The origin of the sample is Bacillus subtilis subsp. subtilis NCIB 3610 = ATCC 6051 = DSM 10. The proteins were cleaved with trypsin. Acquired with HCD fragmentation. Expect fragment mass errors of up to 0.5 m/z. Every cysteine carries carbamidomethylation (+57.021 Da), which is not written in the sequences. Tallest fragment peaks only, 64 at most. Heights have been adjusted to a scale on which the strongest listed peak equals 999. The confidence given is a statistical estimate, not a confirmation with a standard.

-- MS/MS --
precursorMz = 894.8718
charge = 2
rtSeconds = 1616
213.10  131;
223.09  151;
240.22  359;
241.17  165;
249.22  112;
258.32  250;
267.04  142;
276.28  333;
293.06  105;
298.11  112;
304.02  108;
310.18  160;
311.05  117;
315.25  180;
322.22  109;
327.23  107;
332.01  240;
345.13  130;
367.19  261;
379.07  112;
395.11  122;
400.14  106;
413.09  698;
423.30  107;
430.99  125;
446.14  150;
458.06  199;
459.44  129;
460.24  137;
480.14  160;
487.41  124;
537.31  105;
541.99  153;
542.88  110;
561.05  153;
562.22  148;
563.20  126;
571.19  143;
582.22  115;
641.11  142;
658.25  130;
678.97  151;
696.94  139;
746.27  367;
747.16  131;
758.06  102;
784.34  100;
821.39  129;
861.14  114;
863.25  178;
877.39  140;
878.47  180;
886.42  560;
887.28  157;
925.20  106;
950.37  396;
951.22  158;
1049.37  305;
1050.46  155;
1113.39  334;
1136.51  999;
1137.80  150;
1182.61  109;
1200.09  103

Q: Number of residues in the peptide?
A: 17 residues long.

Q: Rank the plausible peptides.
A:
1. GGGCSGLSYGM[+15.9949]GFEHEK	0.99

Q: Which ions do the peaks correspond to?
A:
  276.28 y2
  304.02 a4
  332.01 b4
  395.11 y3-H2O
  413.09 y3
  458.06 b6-H2O
  571.19 b7-H2O
  658.25 b8-H2O
  746.27 y6
  747.16 y6 iso1
  950.37 y8
  951.22 y8 iso1
  1113.39 y9

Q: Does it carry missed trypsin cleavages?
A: Zero.

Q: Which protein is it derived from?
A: Uncharacterized protein SufA (sufA, O32113), residues 35 to 51.